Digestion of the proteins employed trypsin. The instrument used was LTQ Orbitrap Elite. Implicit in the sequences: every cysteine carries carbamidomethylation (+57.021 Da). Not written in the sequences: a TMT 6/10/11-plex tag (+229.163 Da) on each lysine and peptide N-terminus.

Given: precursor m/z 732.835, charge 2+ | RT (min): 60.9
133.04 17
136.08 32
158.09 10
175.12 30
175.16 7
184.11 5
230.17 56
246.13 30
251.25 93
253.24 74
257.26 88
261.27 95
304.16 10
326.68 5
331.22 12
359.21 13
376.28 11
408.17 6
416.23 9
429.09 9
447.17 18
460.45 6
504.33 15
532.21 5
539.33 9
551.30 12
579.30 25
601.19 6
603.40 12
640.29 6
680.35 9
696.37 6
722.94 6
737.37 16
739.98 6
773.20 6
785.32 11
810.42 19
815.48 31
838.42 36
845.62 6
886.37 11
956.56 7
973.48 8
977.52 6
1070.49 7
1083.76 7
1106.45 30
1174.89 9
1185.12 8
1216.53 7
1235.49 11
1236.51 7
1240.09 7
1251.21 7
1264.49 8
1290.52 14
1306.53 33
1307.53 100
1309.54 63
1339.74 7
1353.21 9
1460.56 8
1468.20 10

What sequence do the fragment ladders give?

Charge 2+ and m/z 732.835 put the neutral mass of the precursor at 1463.655 Da.

Take water plus a proton (19.018) as the start and read the y series from the C-terminus:
y1 175.12: +156.10 = R
y2 304.16: +129.04 = E
y? 785.32: +481.16 = a gap, left open
y? 886.37: +101.05 = T
y? 1106.45: +220.08 = a gap that could be G + Y
From the final y ion to the whole peptide (MH+): 358.21 = E with the terminal +229.16

b-ion ladder, read starting at the N-terminus, from a single proton (1.007):
b1 359.21: +358.20 = E with the terminal +229.16
b2 416.23: +57.02 = G
b3 579.30: +163.07 = Y
b4 680.35: +101.05 = T
b5 737.37: +57.02 = G
b6 838.42: +101.05 = T

From b 838.42, y 304.16 and the neutral mass: 323.09 = a gap that could be C(+57.02) + Y

Together the steps give EGYTGT[323.09]ER, with each open stretch written as its mass.

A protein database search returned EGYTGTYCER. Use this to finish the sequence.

- YC[Carbamidomethyl]: calculated 323.094, observed 323.09
Total: 1463.655 Da calculated, 1463.655 Da from the precursor.

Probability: 99%
Assigned peaks:
ion	m/z
immonium C(cam)	133.04
immonium Y	136.08
y(1)-NH3	158.09
y(1)	175.12
whole tag	230.17
y(2)	304.16
a(1)	331.22
b(1)	359.21
b(2)	416.23
y(3)-NH3	447.17
a(3)	551.30
b(3)	579.30
b(4)	680.35
b(5)	737.37
y(6)	785.32
a(6)	810.42
b(6)	838.42
y(7)	886.37
y(9)	1106.45